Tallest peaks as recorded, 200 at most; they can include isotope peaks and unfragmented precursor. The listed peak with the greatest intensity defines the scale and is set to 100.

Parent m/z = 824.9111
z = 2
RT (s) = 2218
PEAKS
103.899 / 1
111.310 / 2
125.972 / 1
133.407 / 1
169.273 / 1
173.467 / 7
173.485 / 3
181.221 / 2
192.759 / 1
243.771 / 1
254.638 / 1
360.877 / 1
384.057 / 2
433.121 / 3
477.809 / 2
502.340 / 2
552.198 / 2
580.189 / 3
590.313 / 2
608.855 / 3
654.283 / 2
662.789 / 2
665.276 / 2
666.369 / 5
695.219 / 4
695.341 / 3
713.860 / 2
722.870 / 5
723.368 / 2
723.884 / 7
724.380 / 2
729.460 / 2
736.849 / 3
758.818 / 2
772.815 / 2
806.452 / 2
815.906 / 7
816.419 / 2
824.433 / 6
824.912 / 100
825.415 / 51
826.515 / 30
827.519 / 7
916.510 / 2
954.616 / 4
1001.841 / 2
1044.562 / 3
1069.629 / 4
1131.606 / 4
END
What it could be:
1) SDDDFDKPQVITLR, 0.99
Molecular formula: C71H113N19O26
Matched intensity: 77%
Bond coverage: 8 of 13
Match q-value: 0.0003
Species: Schizosaccharomyces japonicus
Precursor neutral mass: 1647.808 Da
Peak assignments: 824.912 [p^2]; 825.415 [p^2 13C]; 826.515 [y(7)]; 815.906 [p-18^2]; 723.884 [y(12)^2]; 827.519 [y(7) 13C]; 666.369 [y(11)^2]; 1069.629 [y(9)]; 954.616 [y(8)]; 695.219 [b(6)]; 608.855 [y(10)^2]; 580.189 [b(5)]; 433.121 [b(4)]; 724.380 [y(12)^2 13C]; 552.198 [a(5)]; 477.809 [y(8)^2]; 729.460 [y(6)]; 502.340 [y(4)]

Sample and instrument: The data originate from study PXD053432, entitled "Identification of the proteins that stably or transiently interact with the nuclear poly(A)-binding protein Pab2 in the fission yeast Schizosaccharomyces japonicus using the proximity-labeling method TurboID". Sample source (organism): Schizosaccharomyces japonicus. Sample conditions: material: vegetative cells; genotype: Pab2-TurboID fusion; treatment: bait: Pab2-TurboID proximity labeling; extract: streptavidin enrichment of biotinylated proteins. Proteolysis was carried out with trypsin. Run on Orbitrap Fusion, fragmented with HCD.